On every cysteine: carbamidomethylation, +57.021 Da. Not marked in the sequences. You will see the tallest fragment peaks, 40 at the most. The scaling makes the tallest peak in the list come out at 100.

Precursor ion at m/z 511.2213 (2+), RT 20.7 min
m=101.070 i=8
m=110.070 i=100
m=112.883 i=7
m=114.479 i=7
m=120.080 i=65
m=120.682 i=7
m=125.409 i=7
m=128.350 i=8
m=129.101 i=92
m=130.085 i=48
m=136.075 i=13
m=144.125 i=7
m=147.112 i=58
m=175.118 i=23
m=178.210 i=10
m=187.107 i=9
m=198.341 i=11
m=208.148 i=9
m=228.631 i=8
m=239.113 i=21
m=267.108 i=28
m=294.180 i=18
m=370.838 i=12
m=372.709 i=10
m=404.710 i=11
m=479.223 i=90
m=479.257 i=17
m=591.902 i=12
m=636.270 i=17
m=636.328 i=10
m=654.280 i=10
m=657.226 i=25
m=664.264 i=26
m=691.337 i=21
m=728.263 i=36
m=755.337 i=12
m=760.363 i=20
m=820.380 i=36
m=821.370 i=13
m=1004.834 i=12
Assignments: y(1) = 147.112; y(2) = 294.180; y(4) = 479.257; y(6) = 755.337; b(2) = 267.108; b(5) = 657.226; b(6) = 728.263; y(1)-H2O = 129.101; y(1)-NH3 = 130.085; y(6)-CH4SO = 691.337; y(7)-CH4SO = 820.380; b(6)-CH4SO = 664.264; a(2) = 239.113; precursor-CH4SO 2+ = 479.223; H immonium = 110.070; F immonium = 120.080
ID: HEM(+15.99)ENAFK
Conf.: confident
Mods: oxidation on M3; Monoisotopic mass: 1020.4335 Da; Matched intensity: 73%; Protein: DNA polymerase I (polA, A5FJH6); Location: 923-930; Observed mass: 1020.428 Da; Order not fixed by the main ion series: H1-E2, M3-E4

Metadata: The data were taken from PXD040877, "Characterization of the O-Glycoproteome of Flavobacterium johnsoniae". The biological material was derived from Flavobacterium johnsoniae UW101. Sample details: strain: UW101; material: soluble fraction; extract: SDS-PAGE gel bands, trypsin digest. The digest was prepared with trypsin. The spectra were recorded on Orbitrap Fusion Lumos.